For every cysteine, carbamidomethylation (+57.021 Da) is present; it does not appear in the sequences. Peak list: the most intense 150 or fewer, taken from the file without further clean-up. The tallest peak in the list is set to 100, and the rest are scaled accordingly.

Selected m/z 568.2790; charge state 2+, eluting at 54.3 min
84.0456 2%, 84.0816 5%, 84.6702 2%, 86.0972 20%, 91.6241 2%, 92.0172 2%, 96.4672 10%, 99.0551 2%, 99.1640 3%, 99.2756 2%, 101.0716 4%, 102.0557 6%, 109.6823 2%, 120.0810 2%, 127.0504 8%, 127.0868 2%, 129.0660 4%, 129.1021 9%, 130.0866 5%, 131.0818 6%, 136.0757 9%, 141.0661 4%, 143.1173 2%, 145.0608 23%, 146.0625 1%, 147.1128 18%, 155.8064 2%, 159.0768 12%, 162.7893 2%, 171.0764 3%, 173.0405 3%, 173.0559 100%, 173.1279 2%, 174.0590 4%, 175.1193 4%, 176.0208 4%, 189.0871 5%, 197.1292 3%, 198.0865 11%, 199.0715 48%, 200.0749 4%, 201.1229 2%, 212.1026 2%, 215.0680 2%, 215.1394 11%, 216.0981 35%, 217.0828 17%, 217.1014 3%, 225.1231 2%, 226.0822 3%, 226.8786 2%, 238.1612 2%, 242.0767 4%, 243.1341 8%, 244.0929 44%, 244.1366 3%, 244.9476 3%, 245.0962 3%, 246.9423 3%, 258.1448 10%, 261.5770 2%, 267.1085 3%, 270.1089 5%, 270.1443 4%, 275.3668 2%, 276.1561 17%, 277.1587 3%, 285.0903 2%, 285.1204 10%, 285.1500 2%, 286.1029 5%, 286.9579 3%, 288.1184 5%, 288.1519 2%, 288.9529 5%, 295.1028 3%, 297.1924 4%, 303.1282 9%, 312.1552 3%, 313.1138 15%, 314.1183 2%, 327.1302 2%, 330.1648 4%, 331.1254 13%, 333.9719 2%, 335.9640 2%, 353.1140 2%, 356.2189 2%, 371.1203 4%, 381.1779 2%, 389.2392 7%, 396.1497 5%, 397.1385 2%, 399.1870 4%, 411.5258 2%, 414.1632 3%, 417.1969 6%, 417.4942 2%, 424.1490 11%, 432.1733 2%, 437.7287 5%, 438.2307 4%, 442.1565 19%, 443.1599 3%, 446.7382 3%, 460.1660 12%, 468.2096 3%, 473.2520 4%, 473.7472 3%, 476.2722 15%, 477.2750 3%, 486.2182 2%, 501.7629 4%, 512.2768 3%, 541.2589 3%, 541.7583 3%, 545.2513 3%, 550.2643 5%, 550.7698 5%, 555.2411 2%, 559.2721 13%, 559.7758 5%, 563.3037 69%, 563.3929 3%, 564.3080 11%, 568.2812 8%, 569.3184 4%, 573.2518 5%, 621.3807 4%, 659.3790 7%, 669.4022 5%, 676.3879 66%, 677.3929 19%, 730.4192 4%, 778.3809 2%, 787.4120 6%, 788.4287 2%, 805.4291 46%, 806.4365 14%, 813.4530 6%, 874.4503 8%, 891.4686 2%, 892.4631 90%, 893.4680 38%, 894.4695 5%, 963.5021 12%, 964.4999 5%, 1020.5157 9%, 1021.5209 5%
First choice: N(deam)GASEISSIEK [high]
PTMs: deamidation on N1
Error: +2.6 ppm
Bonds covered: 10 of 10
Precursor neutral mass: 1134.543 Da
Stretches of unproven order: none
Labelled peaks: 84.05 (E-H2O immonium) | 84.08 (K-NH3 immonium) | 86.10 (L/I immonium) | 101.07 (int GA-CO) | 102.06 (E immonium) | 129.07 (int GA) | 129.10 (y1-H2O+) | 130.09 (y1-NH3+) | 131.08 (int AS-CO) | 141.07 (int AS-H2O) | 145.06 (a2+) | 146.06 (a2+ M+1) | 147.11 (y1+) | 159.08 (int AS) | 173.06 (b2+) | 173.13 (int IS-CO) | 174.06 (b2+ M+1) | 189.09 (int SE-CO) | 199.07 (int SE-H2O) | 200.07 (int SE-H2O M+1) | 201.12 (int IS) | 215.14 (int EI-CO) | 216.10 (a3+) | 217.08 (int SE) | 217.10 (a3+ M+1) | 225.12 (int EI-H2O) | 226.08 (b3-H2O+) | 243.13 (int EI) | 244.09 (b3+) | 244.14 (int EI M+1) | 245.10 (b3+ M+1) | 258.14 (y2-H2O+) | 270.11 (int ASE-H2O) | 276.16 (y2+) | 277.16 (y2+ M+1) | 288.12 (int ASE) | 303.13 (a4+) | 312.16 (int SEI-H2O) | 313.11 (b4-H2O+) | 314.12 (b4-H2O+ M+1) | 330.16 (int SEI) | 331.13 (b4+) | 389.24 (y3+) | 417.20 (int SEIS) | 432.17 (a5+) | 437.73 (y8-H2O++) | 438.23 (y8-H2O++ M+1) | 442.16 (b5-H2O+) | 443.16 (b5-H2O+ M+1) | 446.74 (y8++) | 460.17 (b5+) | 473.25 (y9-H2O++) | 476.27 (y4+) | 477.28 (y4+ M+1) | 501.76 (y10-H2O++) | 555.24 (b6-H2O+) | 559.27 (p-H2O++) | 559.78 (p-H2O++ M+1) | 563.30 (y5+) | 564.31 (y5+ M+1) | 568.28 (p++) | 573.25 (b6+) | 676.39 (y6+) | 677.39 (y6+ M+1) | 805.43 (y7+) | 806.44 (y7+ M+1) | 874.45 (y8-H2O+) | 892.46 (y8+) | 893.47 (y8+ M+1) | 894.47 (y8+ M+2) | 963.50 (y9+) | 964.50 (y9+ M+1) | 1020.52 (y10+) | 1021.52 (y10+ M+1)

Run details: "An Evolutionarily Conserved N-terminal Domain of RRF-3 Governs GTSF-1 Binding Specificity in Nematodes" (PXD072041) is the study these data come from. Species in the dataset: Caenorhabditis briggsae and Pristionchus pacificus. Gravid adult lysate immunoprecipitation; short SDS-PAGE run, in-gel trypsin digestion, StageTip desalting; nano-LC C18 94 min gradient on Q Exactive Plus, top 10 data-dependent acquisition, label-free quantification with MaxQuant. Sample conditions: material: whole animals (gravid adults); genotype: wild type; treatment: IgG control (rabbit IgG); time: adult; extract: immunoprecipitation. Digest: trypsin. The measurements used Q Exactive Plus as the mass spectrometer and HCD for fragmentation.